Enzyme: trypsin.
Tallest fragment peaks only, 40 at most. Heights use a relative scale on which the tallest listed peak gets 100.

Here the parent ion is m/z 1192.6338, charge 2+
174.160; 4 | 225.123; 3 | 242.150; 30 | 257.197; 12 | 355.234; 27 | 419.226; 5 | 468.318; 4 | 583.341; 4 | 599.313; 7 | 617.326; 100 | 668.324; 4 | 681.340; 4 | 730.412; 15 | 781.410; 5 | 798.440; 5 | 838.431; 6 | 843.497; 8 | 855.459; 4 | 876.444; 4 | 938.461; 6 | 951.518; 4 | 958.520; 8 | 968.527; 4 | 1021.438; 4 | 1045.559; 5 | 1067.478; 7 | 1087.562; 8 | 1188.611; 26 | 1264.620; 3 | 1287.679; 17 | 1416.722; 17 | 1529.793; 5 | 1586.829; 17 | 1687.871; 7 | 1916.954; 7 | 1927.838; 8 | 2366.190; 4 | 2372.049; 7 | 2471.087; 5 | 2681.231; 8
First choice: LQLIDNTGLEVTEDLLPTGNTK
Confidence: very high
Also possible: none
Mods: none | Elemental formula: C103H174N26O38 | Error: +2.0 ppm | Intensity explained: 79% | Bonds covered: 16 of 21 | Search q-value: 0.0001 | Residues the ladder does not order: L1-Q2, P17-T18, G19-K22
Peaks accounted for:
419.226  y4
617.326  y6
730.412  y7
843.497  y8
958.520  y9
1087.562  y10
1188.611  y11
1287.679  y12
1416.722  y13
1529.793  y14
1586.829  y15
1687.871  y16
1916.954  y18
242.150  b2
355.234  b3
468.318  b4
583.341  b5
798.440  b7
855.459  b8
599.313  y6-H2O
225.123  b2-NH3
781.410  b7-NH3
838.431  b8-NH3
951.518  b9-NH3